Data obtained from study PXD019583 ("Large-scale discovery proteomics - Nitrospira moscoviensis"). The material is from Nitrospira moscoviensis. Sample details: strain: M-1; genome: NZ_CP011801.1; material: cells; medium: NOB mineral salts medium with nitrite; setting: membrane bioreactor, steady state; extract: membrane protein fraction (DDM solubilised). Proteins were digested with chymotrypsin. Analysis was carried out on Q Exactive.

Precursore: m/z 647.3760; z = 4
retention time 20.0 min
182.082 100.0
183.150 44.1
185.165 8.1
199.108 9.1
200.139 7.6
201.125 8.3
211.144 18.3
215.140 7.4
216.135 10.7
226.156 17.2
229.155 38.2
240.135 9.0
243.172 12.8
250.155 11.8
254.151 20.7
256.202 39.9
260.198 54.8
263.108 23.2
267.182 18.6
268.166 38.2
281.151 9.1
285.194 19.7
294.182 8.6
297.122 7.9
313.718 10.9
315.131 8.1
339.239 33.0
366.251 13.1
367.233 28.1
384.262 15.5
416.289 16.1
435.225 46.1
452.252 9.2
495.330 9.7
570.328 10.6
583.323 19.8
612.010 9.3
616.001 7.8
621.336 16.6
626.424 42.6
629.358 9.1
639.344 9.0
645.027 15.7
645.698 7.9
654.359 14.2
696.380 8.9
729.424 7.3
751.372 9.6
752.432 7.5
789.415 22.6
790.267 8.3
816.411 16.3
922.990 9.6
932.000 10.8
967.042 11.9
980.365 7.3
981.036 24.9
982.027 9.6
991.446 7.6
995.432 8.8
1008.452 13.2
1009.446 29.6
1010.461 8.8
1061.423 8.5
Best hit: (+27.99)-KKVADKQIRIEGHTDNVPIGVKL
Probability correct: 35%
Other possibilities: -
Neutral mass: 2585.475 Da
Fragment assignments: {"y2": 260.198, "y4": 416.289, "y6": 626.424, "y6++": 313.718, "b2": 285.194, "b3": 384.262, "b5": 570.328, "b15+++": 583.323, "b16+++": 621.336, "b17++": 981.036, "b17+++": 654.359, "y2-NH3": 243.172, "b2-H2O": 267.182, "b2-NH3": 268.166, "b3-H2O": 366.251, "b3-NH3": 367.233, "b16-NH3++": 922.990, "int PIGVK": 495.330}